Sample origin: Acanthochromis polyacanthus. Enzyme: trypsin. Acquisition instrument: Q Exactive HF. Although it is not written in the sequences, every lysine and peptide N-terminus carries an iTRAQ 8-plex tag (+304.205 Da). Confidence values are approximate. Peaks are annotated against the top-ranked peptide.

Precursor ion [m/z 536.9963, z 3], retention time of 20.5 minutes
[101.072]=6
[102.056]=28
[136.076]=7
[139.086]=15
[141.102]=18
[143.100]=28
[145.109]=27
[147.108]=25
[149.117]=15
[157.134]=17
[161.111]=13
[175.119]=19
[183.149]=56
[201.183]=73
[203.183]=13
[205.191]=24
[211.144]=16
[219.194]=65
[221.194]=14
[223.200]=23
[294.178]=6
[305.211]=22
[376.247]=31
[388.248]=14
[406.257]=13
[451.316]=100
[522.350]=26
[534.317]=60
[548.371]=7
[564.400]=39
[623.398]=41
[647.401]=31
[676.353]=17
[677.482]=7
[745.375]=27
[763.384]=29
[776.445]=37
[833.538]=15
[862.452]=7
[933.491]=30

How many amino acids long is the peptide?
9 amino acid residues.

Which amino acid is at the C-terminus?
K, lysine.

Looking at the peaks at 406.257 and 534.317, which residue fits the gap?
Difference 128.060, in line with glutamine (Q) (residue mass 128.059).

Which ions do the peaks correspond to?
451.316 [y1+] | 522.350 [y2+] | 623.398 [y3+] | 833.538 [y5+] | 406.257 [b1+] | 534.317 [b2+] | 647.401 [b3+] | 776.445 [b4+] | 101.072 [Imm-Q] | 102.056 [Imm-E] | 305.211 [whole tag]

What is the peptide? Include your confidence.
TQLEPLTAK (99%)
Likely interfering peptide: AGQDSVAILK [z=3] - 564.400 [y2+] | 676.353 [b4+] | 677.482 [y3+] | 763.384 [b5+] | 862.452 [b6+] | 933.491 [b7+]